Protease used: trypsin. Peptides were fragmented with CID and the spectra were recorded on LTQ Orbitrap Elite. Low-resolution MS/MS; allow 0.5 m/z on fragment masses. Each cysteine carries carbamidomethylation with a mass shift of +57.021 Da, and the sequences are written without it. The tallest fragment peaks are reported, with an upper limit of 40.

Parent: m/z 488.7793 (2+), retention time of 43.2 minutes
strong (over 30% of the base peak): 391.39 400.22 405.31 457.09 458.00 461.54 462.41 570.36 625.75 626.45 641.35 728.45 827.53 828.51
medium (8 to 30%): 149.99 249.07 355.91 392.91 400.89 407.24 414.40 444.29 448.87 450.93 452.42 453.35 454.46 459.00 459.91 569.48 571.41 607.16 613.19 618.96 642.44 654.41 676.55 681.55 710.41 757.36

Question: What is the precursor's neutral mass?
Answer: Neutral mass: 975.544 Da; formula: (m/z − 1.00728) × 2.

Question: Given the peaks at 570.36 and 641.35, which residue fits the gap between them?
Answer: The gap is 70.99, which matches alanine (A), residue mass 71.04.

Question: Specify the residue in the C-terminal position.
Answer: Methionine, written M.

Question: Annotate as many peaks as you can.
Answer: 149.99 -> y1 +M; 249.07 -> y2 +V; 407.24 -> y4 +AS; 607.16 -> y6 +SL; 570.36 -> b6; 641.35 -> b7 +A; 728.45 -> b8 +S; 827.53 -> b9 +V; 414.40 -> b9++; 710.41 -> b8-H2O; 571.41 -> b6 M+1; 642.44 -> b7 M+1; 828.51 -> b9 M+1

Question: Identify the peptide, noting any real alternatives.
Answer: LKGASLASVM
ID confidence: 99%

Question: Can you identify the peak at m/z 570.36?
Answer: The ion observed at m/z 570.36 is b6. It represents the first 6 residues (LKGASL), charge 1+.